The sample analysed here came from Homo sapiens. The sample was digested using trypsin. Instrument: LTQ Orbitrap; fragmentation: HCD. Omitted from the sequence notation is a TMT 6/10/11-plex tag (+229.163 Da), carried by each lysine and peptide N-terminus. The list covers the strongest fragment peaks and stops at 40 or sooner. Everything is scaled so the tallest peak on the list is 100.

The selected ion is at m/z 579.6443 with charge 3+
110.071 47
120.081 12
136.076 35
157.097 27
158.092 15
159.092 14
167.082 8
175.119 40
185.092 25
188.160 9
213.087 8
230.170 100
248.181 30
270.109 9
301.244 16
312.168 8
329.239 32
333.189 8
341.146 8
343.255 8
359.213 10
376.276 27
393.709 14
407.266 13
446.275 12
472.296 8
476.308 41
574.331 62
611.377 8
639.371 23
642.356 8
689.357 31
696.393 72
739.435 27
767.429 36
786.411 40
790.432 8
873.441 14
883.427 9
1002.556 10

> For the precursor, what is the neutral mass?
Result 1735.911 Da; calc: (m/z − 1.00728) × 3.

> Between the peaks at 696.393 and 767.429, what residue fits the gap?
The residue mass of alanine (A) is 71.037, which matches the gap of 71.036.

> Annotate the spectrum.
175.119 is y1; 333.189 is y3; 446.275 is y4; 574.331 is y6; 689.357 is y7; 786.411 is y8; 393.709 is y8^2; 873.441 is y9; 329.239 is b1; 476.308 is b2; 639.371 is b3; 696.393 is b4; 767.429 is b5; 158.092 is y1-NH3; 301.244 is a1; 611.377 is a3; 739.435 is a5; 157.097 is internal PS-CO; 167.082 is internal PS-H2O; 185.092 is internal PS; 213.087 is internal PD; 270.109 is internal PDG; 341.146 is internal PDGA; 120.081 is imm. F; 136.076 is imm. Y; 230.170 is intact tag

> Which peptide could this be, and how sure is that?
VFYGAPSPDGALGTR
Est. probability: 99%